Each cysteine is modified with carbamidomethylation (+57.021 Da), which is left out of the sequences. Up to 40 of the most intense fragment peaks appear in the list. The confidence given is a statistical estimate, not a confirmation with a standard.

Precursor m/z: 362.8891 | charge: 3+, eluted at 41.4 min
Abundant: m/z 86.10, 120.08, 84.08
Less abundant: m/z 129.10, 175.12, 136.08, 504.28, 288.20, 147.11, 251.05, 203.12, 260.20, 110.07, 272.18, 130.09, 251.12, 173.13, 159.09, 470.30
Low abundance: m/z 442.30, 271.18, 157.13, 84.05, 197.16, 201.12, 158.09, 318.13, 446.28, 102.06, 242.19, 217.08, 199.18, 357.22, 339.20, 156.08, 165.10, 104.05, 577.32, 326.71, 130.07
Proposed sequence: KLDLISELR
Chance of being right: 99%
PTMs: none
Formula: C48H87N13O15
Calculated mass: 1085.6445 Da
Precursor error: +0.9 ppm
Explained intensity: 54%
Cleavages seen: 6 of 8
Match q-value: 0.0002
Order not fixed by the main ion series: K1-L2, S6-E7
Fragment assignments: y1 175.12; y2 288.20; y4 504.28; b2 242.19; b3 357.22; b4 470.30; y1-NH3 158.09; y2-NH3 271.18; b3-H2O 339.20; a4 442.30; internal IS-CO 173.13; internal IS 201.12; internal SE 217.08; imm(E-H2O) 84.05; imm(K-NH3) 84.08; imm(L/I) 86.10; imm(E) 102.06

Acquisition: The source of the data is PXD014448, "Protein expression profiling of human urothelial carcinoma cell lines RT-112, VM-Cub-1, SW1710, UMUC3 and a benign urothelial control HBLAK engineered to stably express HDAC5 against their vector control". Organism of origin: Homo sapiens. Sample details: strain: UM-UC-3; material: cultured cells; genotype: empty vector control; health: urothelial carcinoma; medium: DMEM GlutaMAX with 10% fetal calf serum. Peptides were generated by digestion with trypsin. These are HCD spectra acquired on Q Exactive.